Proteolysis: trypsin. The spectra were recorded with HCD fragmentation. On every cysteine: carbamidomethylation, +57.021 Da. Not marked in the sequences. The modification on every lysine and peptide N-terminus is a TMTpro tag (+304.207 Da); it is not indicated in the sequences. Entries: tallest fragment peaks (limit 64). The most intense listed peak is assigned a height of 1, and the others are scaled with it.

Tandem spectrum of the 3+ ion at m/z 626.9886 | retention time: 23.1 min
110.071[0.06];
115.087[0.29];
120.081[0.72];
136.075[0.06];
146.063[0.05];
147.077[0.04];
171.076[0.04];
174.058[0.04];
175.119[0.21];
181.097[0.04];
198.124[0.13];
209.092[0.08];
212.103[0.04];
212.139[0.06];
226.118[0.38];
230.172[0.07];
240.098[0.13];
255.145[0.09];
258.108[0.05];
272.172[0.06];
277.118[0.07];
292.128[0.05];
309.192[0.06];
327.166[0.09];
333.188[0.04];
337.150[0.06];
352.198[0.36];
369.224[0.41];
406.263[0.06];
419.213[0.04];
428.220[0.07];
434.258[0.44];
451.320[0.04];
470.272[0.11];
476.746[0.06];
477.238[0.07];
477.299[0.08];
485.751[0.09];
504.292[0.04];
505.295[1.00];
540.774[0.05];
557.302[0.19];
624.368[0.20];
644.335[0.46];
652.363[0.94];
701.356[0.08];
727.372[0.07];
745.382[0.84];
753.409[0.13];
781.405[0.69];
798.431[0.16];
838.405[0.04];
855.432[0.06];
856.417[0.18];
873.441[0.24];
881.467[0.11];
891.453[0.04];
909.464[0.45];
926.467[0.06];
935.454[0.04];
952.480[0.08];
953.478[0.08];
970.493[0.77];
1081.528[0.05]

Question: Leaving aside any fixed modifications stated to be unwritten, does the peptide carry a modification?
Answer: No, there is none to report.

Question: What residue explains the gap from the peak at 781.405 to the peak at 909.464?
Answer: Spacing 128.059 -> glutamine (Q), residue mass 128.059.

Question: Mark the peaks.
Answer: 120.081 [imm F], 175.119 [y1], 198.124 [internal QP-CO], 226.118 [internal QP], 240.098 [internal EQ-H2O], 255.145 [y2-NH3], 258.108 [internal EQ], 272.172 [y2], 277.118 [internal FE], 327.166 [internal PQT], 352.198 [y3-NH3], 369.224 [y3], 406.263 [a1], 428.220 [y8-H2O 2+], 434.258 [b1], 470.272 [y4], 476.746 [y9-H2O 2+], 477.238 [y9-NH3 2+], 477.299 [a2], 485.751 [y9 2+], 505.295 [b2], 540.774 [y10-H2O 2+], 557.302 [y5], 624.368 [a3], 644.335 [y6], 652.363 [b3], 727.372 [y7-H2O], 745.382 [y7], 753.409 [a4], 781.405 [b4], 855.432 [y8-H2O], 856.417 [y8-NH3], 873.441 [y8], 881.467 [a5], 891.453 [b5-H2O], 909.464 [b5], 952.480 [y9-H2O], 953.478 [y9-H2O 13C], 970.493 [y9], 1081.528 [y10-NH3]

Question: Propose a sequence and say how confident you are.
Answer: EAFEQPQTSSTPPR
ID confidence: very high, 99%

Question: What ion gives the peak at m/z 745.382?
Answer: The signal at m/z 745.382 corresponds to y7, namely the last 7 residues (TSSTPPR), charge 1+.

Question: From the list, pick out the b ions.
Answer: b1, b2, b3, b4 and b5.